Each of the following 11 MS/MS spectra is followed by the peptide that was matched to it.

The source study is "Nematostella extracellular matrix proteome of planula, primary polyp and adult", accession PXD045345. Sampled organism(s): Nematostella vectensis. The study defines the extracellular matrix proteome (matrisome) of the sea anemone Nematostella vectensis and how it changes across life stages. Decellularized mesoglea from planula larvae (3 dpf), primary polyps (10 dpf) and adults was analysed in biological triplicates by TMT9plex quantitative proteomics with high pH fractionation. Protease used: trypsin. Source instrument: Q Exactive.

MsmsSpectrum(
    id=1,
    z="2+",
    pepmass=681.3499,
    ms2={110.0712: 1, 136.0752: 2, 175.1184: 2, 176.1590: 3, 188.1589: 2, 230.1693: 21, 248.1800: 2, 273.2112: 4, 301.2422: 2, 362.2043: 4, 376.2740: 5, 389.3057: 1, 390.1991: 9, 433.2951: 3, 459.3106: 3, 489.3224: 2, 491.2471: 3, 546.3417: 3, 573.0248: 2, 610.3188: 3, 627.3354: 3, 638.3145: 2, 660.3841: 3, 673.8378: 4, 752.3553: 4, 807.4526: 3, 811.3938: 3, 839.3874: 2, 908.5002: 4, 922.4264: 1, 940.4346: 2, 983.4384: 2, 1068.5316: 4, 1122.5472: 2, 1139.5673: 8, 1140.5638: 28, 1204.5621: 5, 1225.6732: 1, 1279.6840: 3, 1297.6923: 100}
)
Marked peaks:
ion	m/z
cleaved tag	230.1693
a1	362.2043
y1	376.2740
b1	390.1991
y2-CH4SO	459.3106
b2	491.2471
y3-CH4SO	546.3417
a3	610.3188
b3	638.3145
y4-CH4SO	660.3841
b4	752.3553
y5-CH4SO	807.4526
a5	811.3938
b5	839.3874
y6-CH4SO	908.5002
b6-CH4SO	922.4264
Ranking:
1) [TMT6plex]-C[Carbamidomethyl]TFNSM[Oxidation]K[TMT6plex] | fairly high, 90%
Error: -2.4 ppm
Share of listed intensity explained: 28%
Observed mass: 1360.685 Da

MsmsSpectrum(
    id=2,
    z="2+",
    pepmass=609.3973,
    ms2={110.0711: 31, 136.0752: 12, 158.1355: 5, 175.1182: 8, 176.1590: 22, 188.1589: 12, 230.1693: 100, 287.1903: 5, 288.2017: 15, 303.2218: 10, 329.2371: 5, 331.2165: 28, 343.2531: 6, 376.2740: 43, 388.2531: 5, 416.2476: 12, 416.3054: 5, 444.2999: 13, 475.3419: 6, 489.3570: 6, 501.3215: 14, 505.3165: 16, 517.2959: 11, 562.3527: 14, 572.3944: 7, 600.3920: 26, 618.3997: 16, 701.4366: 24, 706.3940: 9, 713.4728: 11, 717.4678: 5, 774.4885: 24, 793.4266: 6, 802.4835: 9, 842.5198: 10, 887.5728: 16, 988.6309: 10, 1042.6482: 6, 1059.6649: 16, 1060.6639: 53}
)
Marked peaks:
ion	m/z
cleaved tag	230.1693
a1	303.2218
b1	331.2165
y1	376.2740
a2	416.3054
b2	444.2999
b3	501.3215
y2	505.3165
a4	572.3944
b4	600.3920
y3	618.3997
b5	713.4728
y4	717.4678
y5	774.4885
b6	842.5198
y6	887.5728
Ranking:
1) [TMT6plex]-TIGVIEK[TMT6plex] | high, 99%
Error: +0.3 ppm
Share of listed intensity explained: 53%
Observed mass: 1216.780 Da

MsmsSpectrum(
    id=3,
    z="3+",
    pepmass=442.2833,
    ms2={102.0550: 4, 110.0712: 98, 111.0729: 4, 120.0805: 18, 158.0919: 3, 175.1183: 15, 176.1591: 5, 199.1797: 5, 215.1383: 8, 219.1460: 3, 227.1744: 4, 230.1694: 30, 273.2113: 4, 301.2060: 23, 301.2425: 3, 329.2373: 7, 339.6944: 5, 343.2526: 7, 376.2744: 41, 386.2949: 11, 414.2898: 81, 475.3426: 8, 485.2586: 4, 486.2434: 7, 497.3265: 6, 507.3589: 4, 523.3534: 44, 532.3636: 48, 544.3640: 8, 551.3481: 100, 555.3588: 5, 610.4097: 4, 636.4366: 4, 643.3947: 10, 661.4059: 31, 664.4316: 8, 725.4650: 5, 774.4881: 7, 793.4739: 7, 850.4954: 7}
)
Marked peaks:
ion	m/z
imm E	102.0550
imm H	110.0712
imm H M+1	111.0729
cleaved tag	230.1694
a1	273.2113
b1	301.2060
y1	376.2744
a2	386.2949
b2	414.2898
y2	475.3426
a3	523.3534
y3	532.3636
b3	551.3481
a4	636.4366
y4-H2O	643.3947
y4	661.4059
b4	664.4316
y5	774.4881
b5	793.4739
b6	850.4954
Ranking:
1) [TMT6plex]-ALHLEGVK[TMT6plex] | high, 99%
Error: +0.0 ppm
Share of listed intensity explained: 82%
Observed mass: 1323.828 Da

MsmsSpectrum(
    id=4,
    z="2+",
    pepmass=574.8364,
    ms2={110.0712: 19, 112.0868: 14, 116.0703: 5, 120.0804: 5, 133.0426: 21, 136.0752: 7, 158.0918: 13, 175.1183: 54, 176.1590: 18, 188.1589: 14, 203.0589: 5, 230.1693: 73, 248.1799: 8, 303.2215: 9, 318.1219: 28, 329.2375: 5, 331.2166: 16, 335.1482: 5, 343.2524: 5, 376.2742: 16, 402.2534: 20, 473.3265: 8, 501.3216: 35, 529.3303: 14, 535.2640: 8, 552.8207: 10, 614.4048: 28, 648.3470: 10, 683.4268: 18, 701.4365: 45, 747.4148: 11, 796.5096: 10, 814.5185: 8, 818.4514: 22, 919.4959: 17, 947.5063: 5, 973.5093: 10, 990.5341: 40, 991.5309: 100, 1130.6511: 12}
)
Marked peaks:
ion	m/z
imm R-NH3	112.0868
imm C(cam)	133.0426
y1-NH3	158.0918
y1	175.1183
cleaved tag	230.1693
a1	303.2215
y2-NH3	318.1219
b1	331.2166
y2	335.1482
b2	402.2534
a3	473.3265
b3	501.3216
y4	535.2640
b4	614.4048
y5	648.3470
b5-H2O	683.4268
b5	701.4365
y6	747.4148
b6-H2O	796.5096
b6	814.5185
y7	818.4514
Ranking:
1) [TMT6plex]-TAVLSLC[Carbamidomethyl]R | high, 99%
Error: -0.3 ppm
Share of listed intensity explained: 59%
Observed mass: 1147.658 Da

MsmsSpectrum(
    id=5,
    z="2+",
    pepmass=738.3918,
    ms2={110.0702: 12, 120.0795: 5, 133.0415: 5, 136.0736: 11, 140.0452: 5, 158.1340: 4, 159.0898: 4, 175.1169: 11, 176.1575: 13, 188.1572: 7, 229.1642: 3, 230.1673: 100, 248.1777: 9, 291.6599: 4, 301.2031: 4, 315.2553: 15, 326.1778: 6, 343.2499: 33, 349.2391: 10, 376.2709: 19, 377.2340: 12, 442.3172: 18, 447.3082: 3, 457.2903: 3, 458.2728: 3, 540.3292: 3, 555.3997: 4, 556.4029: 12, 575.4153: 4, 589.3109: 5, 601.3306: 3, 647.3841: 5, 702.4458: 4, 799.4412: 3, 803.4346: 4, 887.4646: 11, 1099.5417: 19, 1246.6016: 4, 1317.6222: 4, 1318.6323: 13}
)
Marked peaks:
ion	m/z
imm F	120.0795
imm C(cam)	133.0415
y1	175.1169
cleaved tag	230.1673
y3-NH3	326.1778
a1	349.2391
b1	377.2340
b3	589.3109
b5	803.4346
y8	887.4646
y10	1099.5417
Ranking:
1) [TMT6plex]-FPDTLLGC[Carbamidomethyl]PAR | fairly high, 90%
Error: -7.8 ppm
Share of listed intensity explained: 45%
Observed mass: 1474.769 Da

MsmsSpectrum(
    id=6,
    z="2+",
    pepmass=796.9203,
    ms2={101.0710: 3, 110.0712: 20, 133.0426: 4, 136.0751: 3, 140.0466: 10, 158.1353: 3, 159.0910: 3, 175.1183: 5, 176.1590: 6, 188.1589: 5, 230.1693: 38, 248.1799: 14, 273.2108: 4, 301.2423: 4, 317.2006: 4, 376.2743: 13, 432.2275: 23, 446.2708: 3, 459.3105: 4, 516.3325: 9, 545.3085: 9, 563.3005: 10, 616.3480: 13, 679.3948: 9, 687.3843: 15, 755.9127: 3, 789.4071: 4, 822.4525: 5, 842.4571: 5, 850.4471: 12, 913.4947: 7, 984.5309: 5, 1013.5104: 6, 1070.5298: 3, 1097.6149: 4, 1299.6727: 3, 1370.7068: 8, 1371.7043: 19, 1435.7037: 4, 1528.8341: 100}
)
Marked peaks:
ion	m/z
imm Y	136.0751
cleaved tag	230.1693
b1	317.2006
y1	376.2743
b2	432.2275
y2-CH4SO	459.3105
y3-CH4SO	516.3325
b3	545.3085
y3-NH3	563.3005
b4	616.3480
y4-CH4SO	679.3948
b5	687.3843
a6	822.4525
y5-CH4SO	842.4571
b6	850.4471
y6-CH4SO	913.4947
y7-CH4SO	984.5309
b7	1013.5104
b8	1070.5298
y8-CH4SO	1097.6149
Ranking:
1) [TMT6plex]-SDLAAYYGM[Oxidation]K[TMT6plex] | high, 99%
Error: -3.8 ppm
Share of listed intensity explained: 47%
Observed mass: 1591.826 Da

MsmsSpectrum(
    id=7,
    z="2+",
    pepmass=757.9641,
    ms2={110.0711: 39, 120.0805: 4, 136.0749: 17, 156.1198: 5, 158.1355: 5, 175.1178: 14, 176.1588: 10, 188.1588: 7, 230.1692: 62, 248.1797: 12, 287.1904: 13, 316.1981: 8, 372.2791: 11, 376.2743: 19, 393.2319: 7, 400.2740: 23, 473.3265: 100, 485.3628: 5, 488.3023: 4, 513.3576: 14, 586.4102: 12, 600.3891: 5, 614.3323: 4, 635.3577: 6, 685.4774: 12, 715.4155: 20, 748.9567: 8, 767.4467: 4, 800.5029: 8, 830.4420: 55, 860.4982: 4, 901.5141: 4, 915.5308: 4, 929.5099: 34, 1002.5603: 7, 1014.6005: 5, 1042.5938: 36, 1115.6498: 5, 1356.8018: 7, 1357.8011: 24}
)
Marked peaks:
ion	m/z
cleaved tag	230.1692
b1	287.1904
a2	372.2791
y1	376.2743
b2	400.2740
y2	473.3265
a3	485.3628
b3	513.3576
y3	586.4102
b4	600.3891
y4	685.4774
b5	715.4155
precursor-H2O²⁺	748.9567
y5	800.5029
b6	830.4420
a7	901.5141
y6	915.5308
b7	929.5099
y7	1002.5603
a8	1014.6005
b8	1042.5938
y8	1115.6498
Ranking:
1) [TMT6plex]-GLLSDDVLPK[TMT6plex] | high, 99%
Error: +1.0 ppm
Share of listed intensity explained: 72%
Observed mass: 1513.914 Da

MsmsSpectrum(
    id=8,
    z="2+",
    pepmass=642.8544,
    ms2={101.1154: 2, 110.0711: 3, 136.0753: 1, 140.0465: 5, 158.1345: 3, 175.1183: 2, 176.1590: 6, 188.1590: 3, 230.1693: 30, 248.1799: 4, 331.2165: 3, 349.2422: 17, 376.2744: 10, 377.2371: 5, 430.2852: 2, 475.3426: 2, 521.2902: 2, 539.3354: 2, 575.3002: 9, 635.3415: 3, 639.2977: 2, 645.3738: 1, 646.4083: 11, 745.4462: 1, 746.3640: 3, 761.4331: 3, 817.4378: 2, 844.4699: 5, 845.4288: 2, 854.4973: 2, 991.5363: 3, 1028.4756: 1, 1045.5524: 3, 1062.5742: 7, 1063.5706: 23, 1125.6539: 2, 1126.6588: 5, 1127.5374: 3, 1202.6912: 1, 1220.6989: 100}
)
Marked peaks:
ion	m/z
cleaved tag	230.1693
a1	349.2422
y1	376.2744
b1	377.2371
y2	475.3426
b3-CH4SO	575.3002
b3	639.2977
y4	646.4083
b5-CH4SO	746.3640
y5	761.4331
y6-CH4SO	844.4699
b6-CH4SO	845.4288
Ranking:
1) [TMT6plex]-FM[Oxidation]DGNVK[TMT6plex] | high, 99%
Error: -0.5 ppm
Share of listed intensity explained: 33%
Observed mass: 1283.694 Da

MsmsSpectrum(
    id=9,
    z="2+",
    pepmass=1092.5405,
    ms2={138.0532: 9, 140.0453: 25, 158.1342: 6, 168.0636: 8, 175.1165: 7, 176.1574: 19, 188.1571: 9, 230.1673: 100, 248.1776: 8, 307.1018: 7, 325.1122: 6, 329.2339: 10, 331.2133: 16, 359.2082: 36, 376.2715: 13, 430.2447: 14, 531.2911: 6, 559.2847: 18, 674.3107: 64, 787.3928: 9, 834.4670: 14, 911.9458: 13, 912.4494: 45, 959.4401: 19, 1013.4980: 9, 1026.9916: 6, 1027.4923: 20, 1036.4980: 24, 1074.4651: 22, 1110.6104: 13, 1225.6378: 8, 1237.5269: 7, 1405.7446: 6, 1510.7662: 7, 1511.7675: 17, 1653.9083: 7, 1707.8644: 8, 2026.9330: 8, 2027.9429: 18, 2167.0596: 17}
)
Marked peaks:
ion	m/z
cleaved tag	230.1673
a1	331.2133
b1	359.2082
b2	430.2447
a3	531.2911
b3	559.2847
b4	674.3107
b5	787.3928
y5	834.4670
b12²⁺	911.9458
b7	959.4401
b14²⁺	1026.9916
b8	1074.4651
y7	1110.6104
y8	1225.6378
b9	1237.5269
y11	1510.7662
b11	1707.8644
Ranking:
1) [TMT6plex]-EAEDLGDDYIK[TMT6plex]DTEI | high, 99%
Error: -10.2 ppm
Share of listed intensity explained: 56%
Observed mass: 2183.066 Da

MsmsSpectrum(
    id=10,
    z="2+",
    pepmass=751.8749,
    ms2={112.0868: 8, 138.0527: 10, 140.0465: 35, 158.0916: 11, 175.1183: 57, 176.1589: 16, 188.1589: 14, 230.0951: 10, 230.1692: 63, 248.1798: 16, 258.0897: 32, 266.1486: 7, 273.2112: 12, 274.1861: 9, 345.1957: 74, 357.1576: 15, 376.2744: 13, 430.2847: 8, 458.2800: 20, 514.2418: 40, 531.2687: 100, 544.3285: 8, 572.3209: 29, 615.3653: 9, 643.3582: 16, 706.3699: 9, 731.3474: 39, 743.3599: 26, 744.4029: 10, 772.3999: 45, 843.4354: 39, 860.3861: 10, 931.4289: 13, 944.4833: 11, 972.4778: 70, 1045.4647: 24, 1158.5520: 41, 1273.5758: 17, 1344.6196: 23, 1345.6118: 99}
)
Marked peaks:
ion	m/z
imm R-NH3	112.0868
y1-NH3	158.0916
y1	175.1183
internal-PC[Carbamidomethyl]-CO	230.0951
cleaved tag	230.1692
internal-PC[Carbamidomethyl]	258.0897
y2	274.1861
b1	345.1957
internal-PC[Carbamidomethyl]V	357.1576
a2	430.2847
b2	458.2800
y4-NH3	514.2418
y4	531.2687
a3	544.3285
b3	572.3209
a4	615.3653
b4	643.3582
y6	731.3474
precursor-NH3²⁺	743.3599
a5	744.4029
b5	772.3999
b6	843.4354
y7	860.3861
y8	931.4289
a7	944.4833
b7	972.4778
y9	1045.4647
y10	1158.5520
Ranking:
1) [TMT6plex]-DLNAEAEPC[Carbamidomethyl]VR | high, 99%
Error: -3.0 ppm
Share of listed intensity explained: 76%
Observed mass: 1501.735 Da

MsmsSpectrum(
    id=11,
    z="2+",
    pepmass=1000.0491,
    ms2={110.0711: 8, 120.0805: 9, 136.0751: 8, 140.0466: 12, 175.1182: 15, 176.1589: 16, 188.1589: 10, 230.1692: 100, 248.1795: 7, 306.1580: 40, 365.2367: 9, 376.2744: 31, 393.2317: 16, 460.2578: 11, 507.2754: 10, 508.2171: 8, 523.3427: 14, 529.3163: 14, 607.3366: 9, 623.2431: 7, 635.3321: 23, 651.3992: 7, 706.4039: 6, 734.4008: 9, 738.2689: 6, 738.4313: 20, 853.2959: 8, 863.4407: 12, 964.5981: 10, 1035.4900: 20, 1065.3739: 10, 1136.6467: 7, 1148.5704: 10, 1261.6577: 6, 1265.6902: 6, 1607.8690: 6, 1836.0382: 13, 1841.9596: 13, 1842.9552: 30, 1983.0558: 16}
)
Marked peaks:
ion	m/z
imm F	120.0805
imm Y	136.0751
cleaved tag	230.1692
a1	365.2367
y1	376.2744
b1	393.2317
b2	507.2754
y2	523.3427
a3	607.3366
b3	635.3321
y3	651.3992
a4	706.4039
b4	734.4008
y4	738.4313
b5	863.4407
y6	964.5981
b7	1035.4900
y8	1136.6467
b8	1148.5704
b9	1261.6577
y9	1265.6902
Ranking:
1) [TMT6plex]-YNQVEGDLISQFK[TMT6plex] | high, 99%
Error: +0.4 ppm
Share of listed intensity explained: 58%
Observed mass: 1998.084 Da